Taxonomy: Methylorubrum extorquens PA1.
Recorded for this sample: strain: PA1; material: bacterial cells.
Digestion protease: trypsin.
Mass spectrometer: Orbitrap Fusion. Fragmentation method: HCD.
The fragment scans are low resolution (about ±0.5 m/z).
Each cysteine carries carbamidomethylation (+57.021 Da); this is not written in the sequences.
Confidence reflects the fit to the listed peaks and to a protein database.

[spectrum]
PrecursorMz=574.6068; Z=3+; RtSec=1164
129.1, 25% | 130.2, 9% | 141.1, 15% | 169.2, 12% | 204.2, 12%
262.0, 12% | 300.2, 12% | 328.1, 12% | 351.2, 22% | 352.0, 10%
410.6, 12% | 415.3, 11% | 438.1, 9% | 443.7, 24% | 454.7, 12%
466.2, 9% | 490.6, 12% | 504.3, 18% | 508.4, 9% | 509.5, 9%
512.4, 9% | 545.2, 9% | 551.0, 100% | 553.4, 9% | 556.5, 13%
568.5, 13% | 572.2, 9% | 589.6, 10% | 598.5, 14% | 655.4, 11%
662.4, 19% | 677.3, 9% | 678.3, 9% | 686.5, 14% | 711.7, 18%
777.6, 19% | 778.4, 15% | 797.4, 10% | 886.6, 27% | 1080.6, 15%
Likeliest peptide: APMVKN(+0.98)GHGPEHDFGK, probability 0.95
Mass error: -0.3 ppm
Backbone bonds with an ion: 12 of 15
Source protein: Inositol-3-phosphate synthase (BK022_13930, A0A1S1P4I2)
Position in protein: 369-384
Organism: Methylorubrum extorquens
Measured neutral mass: 1720.799 Da
Order not fixed by the main ion series: P10-H12, G15-K16
Fragment assignments:
* 129.1 = y1-H2O
* 141.1 = a2
* 169.2 = b2
* 204.2 = y2
* 300.2 = b3
* 351.2 = y3
* 415.3 = y7^2
* 443.7 = y8^2
* 466.2 = y4
* 512.4 = y9^2
* 551.0 = y15^3
* 598.5 = y11^2
* 662.4 = y12^2
* 677.3 = b13-H2O^2
* 686.5 = b13^2
* 777.6 = y14^2
* 886.6 = y8
* 1080.6 = y10